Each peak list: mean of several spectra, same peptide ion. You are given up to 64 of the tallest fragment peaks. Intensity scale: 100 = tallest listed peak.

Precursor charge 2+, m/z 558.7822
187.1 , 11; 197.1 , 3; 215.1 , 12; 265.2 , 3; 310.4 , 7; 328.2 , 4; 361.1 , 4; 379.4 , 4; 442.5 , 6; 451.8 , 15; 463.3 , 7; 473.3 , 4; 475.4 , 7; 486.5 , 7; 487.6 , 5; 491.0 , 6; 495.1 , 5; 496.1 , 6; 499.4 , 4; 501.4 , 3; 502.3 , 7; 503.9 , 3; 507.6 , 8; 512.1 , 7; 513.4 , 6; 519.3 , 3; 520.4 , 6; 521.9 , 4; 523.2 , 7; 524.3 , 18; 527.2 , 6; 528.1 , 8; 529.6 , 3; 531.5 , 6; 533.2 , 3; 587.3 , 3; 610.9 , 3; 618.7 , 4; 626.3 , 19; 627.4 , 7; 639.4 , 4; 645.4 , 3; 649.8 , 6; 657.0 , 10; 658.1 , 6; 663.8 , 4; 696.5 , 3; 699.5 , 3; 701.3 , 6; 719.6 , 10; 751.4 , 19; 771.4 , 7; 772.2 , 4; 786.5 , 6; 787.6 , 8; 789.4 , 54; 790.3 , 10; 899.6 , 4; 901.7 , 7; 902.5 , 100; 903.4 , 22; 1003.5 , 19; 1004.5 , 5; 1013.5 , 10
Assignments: 187.1 -> a2+ | 197.1 -> b2-H2O+ | 215.1 -> b2+ | 328.2 -> b3+ | 451.8 -> y7++ | 473.3 -> b4-H2O+ | 587.3 -> b5-H2O+ | 626.3 -> y5+ | 627.4 -> y5+ isotope | 771.4 -> y6-H2O+ | 789.4 -> y6+ | 790.3 -> y6+ isotope | 902.5 -> y7+ | 903.4 -> y7+ isotope | 1003.5 -> y8+ | 1004.5 -> y8+ isotope
Best candidate: ITLYNDSYK [0.99]
Chemical formula: C51H77N11O17 | Monoisotopic mass: 1115.5499 Da | Matched intensity: 50% | Backbone bonds with an ion: 4 of 8 | Source protein: UV-induced protein uvi31 (uvi31, Q12238) | Position in protein: 28-36 | Residues the ladder does not order: N5-K9

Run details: This sample is of Schizosaccharomyces pombe origin. How were the ions fragmented? By CID. Fragment masses are of low resolution, good to about 0.5 m/z.